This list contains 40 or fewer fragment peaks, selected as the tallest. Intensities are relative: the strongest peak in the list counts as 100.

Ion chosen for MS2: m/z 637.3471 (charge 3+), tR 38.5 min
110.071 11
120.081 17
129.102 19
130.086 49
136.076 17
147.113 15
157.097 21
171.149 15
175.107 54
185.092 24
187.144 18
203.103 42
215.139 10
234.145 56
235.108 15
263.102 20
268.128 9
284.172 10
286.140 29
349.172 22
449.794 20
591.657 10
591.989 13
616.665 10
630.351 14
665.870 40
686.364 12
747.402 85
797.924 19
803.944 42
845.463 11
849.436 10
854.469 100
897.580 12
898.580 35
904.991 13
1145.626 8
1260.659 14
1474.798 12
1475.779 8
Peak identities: 147.113 (y(1)), 234.145 (y(2)), 349.172 (y(3)), 630.351 (y(11)++), 665.870 (y(12)++), 747.402 (y(13)++), 803.944 (y(14)++), 854.469 (y(15)++), 904.991 (y(16)++), 203.103 (b(2)), 129.102 (y(1)-H2O), 130.086 (y(1)-NH3), 1475.779 (y(13)-H2O), 845.463 (y(15)-H2O++), 185.092 (b(2)-H2O), 286.140 (b(3)-H2O), 175.107 (a(2)), 187.144 (int. TL-CO), 215.139 (int. TL), 235.108 (int. YA), 136.076 (imm(Y))
Assignment: TTTLYAALREINTIDSK
Match probability: 99%
Other contenders: none
Elemental formula: C83H140N22O29 | Calculated mass: 1909.0157 Da | Backbone bonds with an ion: 9 of 16 | Source protein: Type II secretion system protein E (Amuc_1585, B2ULL8) | Protein positions: 320-336 | Order not shown by the fragments: A7-I14

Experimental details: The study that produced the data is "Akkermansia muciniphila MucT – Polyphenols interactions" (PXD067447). Sample species: Akkermansia muciniphila ATCC BAA-835. The protease used was trypsin. Spectra from Orbitrap Exploris 480, fragmentation method HCD.